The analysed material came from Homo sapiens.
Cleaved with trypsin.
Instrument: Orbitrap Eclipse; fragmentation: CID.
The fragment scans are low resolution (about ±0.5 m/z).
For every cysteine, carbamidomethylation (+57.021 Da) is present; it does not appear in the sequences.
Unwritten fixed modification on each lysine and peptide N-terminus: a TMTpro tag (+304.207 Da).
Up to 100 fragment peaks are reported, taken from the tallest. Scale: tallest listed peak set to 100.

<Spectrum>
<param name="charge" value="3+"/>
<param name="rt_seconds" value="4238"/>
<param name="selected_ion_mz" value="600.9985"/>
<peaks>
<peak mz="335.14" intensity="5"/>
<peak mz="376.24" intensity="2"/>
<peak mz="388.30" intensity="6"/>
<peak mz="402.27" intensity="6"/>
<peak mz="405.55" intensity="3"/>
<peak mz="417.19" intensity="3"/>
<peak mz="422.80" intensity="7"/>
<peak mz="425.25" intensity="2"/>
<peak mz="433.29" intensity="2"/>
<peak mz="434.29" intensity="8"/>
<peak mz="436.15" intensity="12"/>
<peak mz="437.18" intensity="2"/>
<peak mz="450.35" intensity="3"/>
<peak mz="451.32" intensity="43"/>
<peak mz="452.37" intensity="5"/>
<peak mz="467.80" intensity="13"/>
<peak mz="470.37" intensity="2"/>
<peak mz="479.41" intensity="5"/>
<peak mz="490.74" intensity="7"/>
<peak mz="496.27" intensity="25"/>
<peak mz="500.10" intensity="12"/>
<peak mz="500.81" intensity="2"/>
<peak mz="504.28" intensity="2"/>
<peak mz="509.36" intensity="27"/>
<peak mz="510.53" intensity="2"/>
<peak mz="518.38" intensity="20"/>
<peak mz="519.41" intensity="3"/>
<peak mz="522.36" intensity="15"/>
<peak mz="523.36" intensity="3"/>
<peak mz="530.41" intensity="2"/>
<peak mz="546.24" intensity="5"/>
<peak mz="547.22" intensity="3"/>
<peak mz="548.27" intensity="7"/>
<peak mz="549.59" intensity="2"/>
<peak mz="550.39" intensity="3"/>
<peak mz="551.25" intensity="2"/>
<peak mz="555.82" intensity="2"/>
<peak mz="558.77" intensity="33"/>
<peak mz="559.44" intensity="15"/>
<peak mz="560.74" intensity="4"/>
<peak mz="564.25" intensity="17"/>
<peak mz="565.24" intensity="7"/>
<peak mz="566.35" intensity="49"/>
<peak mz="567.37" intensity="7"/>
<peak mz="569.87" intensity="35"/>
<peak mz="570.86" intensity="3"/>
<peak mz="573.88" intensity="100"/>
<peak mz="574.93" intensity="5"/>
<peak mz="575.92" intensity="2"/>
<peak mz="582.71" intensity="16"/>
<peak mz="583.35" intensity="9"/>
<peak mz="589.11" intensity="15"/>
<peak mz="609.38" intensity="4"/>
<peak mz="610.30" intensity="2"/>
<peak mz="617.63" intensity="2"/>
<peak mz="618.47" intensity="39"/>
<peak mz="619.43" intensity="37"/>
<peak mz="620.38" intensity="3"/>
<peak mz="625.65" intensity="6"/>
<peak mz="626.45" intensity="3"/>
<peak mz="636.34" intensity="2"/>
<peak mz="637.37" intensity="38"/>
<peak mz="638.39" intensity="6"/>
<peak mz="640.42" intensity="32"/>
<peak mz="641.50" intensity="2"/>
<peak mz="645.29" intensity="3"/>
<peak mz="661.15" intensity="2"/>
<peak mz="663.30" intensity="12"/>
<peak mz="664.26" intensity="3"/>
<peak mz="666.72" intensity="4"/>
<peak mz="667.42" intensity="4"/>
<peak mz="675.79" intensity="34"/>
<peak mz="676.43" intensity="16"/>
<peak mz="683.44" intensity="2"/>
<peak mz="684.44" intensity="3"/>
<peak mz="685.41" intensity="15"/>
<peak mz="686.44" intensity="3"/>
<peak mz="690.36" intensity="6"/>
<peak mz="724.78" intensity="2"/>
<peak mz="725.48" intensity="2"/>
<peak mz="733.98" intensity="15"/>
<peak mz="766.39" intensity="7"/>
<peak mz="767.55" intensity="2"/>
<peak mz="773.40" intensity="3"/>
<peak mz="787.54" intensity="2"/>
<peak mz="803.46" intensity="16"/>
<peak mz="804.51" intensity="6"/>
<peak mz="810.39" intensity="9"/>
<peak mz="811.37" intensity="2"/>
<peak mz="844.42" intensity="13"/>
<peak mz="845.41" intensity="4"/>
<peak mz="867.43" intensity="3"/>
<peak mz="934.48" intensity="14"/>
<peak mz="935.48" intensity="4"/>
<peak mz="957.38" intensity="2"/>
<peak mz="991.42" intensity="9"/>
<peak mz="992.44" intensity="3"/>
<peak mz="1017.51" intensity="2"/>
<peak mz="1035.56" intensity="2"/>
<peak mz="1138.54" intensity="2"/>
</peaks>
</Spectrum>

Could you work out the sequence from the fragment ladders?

In neutral form, the 3+ precursor at m/z 600.9985 has a mass of 1799.974 Da.

y-ion series, C-terminus onward, starting at 19.018 (water plus a proton):
y1 451.32: +432.30 = K(+304.21)
y2 566.35: +115.03 = D
y3 637.37: +71.02 = A
y4 766.39: +129.02 = E
y5 867.43: +101.04 = T
Difference between MH+ and the last y ion: 933.55 = an open gap

For the b series, read from the N-terminus and start from a proton (1.007):
b1 376.24: +375.23 = A with the terminal +304.21
b? 690.36: +314.12 = perhaps Q + W (order unknown)
b? 803.46: +113.10 = L/I
b? 934.48: +131.02 = M
b? 1035.56: +101.08 = T

Putting the steps together: A[314.12]LMTEADK. This is not a full sequence. L stands for leucine or isoleucine, which have the same mass.

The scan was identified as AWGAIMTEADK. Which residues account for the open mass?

WGA weighs 314.138, for the gap of 314.12.
Peptide mass: 1799.974 Da (calculated).

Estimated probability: 0.99
Fragment matches: b(8)-H2O²⁺ = 573.88 | y(2) = 566.35 | y(1) = 451.32 | b(9)²⁺ = 618.47 | y(3) = 637.37 | b(10)²⁺ = 675.79 | b(7)-H2O²⁺ = 509.36 | b(7)²⁺ = 518.38 | b(5) = 803.46 | b(6) = 934.48 | b(6)²⁺ = 467.80 | y(6)²⁺ = 500.10 | y(2) isotope = 567.37 | y(4) = 766.39 | y(3) isotope = 638.39 | b(5)²⁺ = 402.27 | b(5) isotope = 804.51 | b(4) = 690.36 | y(1) isotope = 452.37 | b(6) isotope = 935.48 | y(5) = 867.43 | y(4) isotope = 767.55 | y(1)-H2O = 433.29 | b(7)-H2O = 1017.51 | b(7) = 1035.56 | b(1) = 376.24